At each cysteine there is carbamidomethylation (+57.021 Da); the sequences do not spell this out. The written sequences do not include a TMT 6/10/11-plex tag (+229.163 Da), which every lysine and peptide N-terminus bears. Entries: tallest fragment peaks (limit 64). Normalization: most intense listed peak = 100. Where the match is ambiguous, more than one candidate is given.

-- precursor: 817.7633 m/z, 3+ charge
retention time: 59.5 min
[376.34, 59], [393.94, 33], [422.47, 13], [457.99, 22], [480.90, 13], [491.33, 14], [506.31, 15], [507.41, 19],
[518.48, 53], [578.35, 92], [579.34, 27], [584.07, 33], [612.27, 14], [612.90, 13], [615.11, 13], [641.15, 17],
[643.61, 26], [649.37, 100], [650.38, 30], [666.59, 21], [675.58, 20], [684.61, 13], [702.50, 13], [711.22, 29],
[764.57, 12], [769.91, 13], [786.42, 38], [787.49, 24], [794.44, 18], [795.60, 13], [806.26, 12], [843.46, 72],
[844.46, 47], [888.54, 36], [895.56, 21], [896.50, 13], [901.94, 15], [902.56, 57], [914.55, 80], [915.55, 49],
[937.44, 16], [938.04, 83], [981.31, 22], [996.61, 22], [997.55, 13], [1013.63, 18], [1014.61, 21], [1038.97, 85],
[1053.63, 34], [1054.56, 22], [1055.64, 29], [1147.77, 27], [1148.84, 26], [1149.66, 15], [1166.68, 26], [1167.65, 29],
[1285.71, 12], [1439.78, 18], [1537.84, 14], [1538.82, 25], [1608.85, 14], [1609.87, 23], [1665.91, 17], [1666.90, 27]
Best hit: LYCQTTGLGGSAVAGHASDK (confidence 99%)
Calculated monoisotopic mass: 2450.2630 Da
Precursor error: +2.1 ppm
Explained intensity: 64%
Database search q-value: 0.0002
Species: Homo sapiens
Neutral mass: 2450.268 Da
Residues whose order the peaks leave open: L1-Y2, C3-Q4
Peak annotations: 649.37 y4 | 578.35 y3 | 1038.97 b19 2+ | 914.55 y7 | 843.46 y6 | 376.34 y1 | 915.55 y7 iso1 | 844.46 y6 iso1 | 786.42 y5 | 1053.63 b7 | 393.94 y5 2+ | 650.38 y4 iso1 | 579.34 y3 iso1 | 1166.68 b8 | 1538.82 y15-H2O | 787.49 y5 iso1 | 996.61 b6 | 981.31 b18 2+ | 1054.56 b7 iso1 | 457.99 y7 2+ | 895.56 b5 | 675.58 b11-H2O 2+ | 507.41 y8 2+ | 794.44 b4 | 1013.63 y8 | 1665.91 b15 | 641.15 b10 2+ | 937.44 b17 2+ | 506.31 b2 | 901.94 b16 2+ | 1537.84 b13 | 491.33 y2 | 1608.85 b14 | 615.11 y11 2+ | 684.61 b11 2+ | 422.47 y6 2+ | 997.55 b6 iso1 | 1285.71 y12

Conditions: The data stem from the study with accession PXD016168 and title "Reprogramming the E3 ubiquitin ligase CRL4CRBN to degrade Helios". Sample source (organism): Homo sapiens. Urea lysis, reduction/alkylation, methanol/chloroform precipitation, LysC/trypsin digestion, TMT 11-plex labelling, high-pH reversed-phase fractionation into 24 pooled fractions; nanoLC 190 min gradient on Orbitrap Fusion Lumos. Experimental condition: run type: fraction series; strain: Jurkat; material: cells; health: T-cell acute lymphoblastic leukemia cell line; time: 4 hours; tmt channels: vehicle (DMSO) x3, ALV1 1 µM, ALV2 1 µM; fraction: 9. Protease used: trypsin. Fragment spectra were generated by CID and measured on Orbitrap Fusion Lumos. Expect fragment mass errors of up to 0.5 m/z.